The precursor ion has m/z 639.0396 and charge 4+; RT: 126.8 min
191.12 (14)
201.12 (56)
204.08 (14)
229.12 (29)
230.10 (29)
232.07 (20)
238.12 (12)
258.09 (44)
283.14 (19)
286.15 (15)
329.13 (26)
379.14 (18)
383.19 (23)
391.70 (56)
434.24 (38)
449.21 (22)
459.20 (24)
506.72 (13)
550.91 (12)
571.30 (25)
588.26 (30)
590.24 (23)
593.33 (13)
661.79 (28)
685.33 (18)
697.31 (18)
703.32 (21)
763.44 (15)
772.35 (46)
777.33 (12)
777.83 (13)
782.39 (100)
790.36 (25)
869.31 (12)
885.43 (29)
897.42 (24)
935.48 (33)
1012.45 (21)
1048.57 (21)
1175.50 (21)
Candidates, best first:
1) SFSHMLSLPC[Carbamidomethyl]AFYDDPNHSATR [99%]
Mods: carbamidomethylation on C10; Molecular formula: C111H161N31O35S2; Theoretical neutral mass: 2552.1213 Da; Precursor error: +3.1 ppm; Intensity explained: 86%; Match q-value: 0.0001; Neutral mass: 2552.129 Da; Residues the ladder does not order: S1-H4, S19-R22
Explained peaks:
- y4, 434.24
- y5, 571.30
- y5++, 286.15
- y6, 685.33
- y6+++, 229.12
- y7, 782.39
- y7++, 391.70
- y8, 897.42
- y8++, 449.21
- y9, 1012.45
- y9++, 506.72
- y10, 1175.50
- y10++, 588.26
- y11++, 661.79
- y12++, 697.31
- y13++, 777.33
- y14+++, 550.91
- b4, 459.20
- b5, 590.24
- b6, 703.32
- b7, 790.36
- y7-NH3++, 383.19
- b7-H2O, 772.35
- b8-H2O, 885.43
- internal-LS, 201.12
- internal-C[Carbamidomethyl]A-CO, 204.08
- internal-PC[Carbamidomethyl]-CO, 230.10
- internal-C[Carbamidomethyl]A, 232.07
- internal-PC[Carbamidomethyl], 258.09
- internal-PC[Carbamidomethyl]A, 329.13
- internal-C[Carbamidomethyl]AF, 379.14
- y13++ iso1, 777.83

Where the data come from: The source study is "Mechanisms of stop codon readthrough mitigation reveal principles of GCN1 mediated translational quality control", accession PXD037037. Species in the dataset: Caenorhabditis elegans and Homo sapiens. Digestion of the proteins employed trypsin. Instrument: Q Exactive HF, HCD.